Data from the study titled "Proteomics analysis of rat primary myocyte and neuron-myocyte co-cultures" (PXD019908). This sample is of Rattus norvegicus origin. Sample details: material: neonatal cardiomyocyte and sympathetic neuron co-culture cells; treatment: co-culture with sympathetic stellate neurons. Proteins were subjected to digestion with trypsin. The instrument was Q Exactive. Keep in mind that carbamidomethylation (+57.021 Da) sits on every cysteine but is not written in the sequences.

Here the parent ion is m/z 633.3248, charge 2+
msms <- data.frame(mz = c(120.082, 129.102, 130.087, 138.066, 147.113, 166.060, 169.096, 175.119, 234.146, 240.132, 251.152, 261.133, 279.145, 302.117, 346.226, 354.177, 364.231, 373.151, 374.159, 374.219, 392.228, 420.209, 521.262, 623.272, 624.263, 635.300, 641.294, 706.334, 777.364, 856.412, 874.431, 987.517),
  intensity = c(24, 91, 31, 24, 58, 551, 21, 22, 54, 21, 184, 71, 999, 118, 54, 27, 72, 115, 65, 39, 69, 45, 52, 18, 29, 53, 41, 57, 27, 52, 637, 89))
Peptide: [Formyl]-HLIPAANTGESK (0.90)
Mods: formylation on the N-terminus
Formula: C54H88N16O19
Theoretical neutral mass: 1264.6412 Da
Share of listed intensity explained: 87%
Cleavages seen: 10 of 11
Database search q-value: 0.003
Source protein: 14-3-3 protein epsilon (Ywhae, P62260)
Location: 107-118
Organism: Rattus norvegicus
Assigned peaks:
b2: 279.145
y9: 874.431
b1: 166.060
a2: 251.152
y1-H2O: 129.102
y10: 987.517
a3: 364.231
b2-H2O: 261.133
b3: 392.228
y1: 147.113
y7: 706.334
y2: 234.146
y6: 635.300
y9-H2O: 856.412
y5: 521.262
y4: 420.209
b3-H2O: 374.219
y1-NH3: 130.087
internal PAAN: 354.177
y8: 777.364
a1: 138.066
internal PAA: 240.132
internal PA: 169.096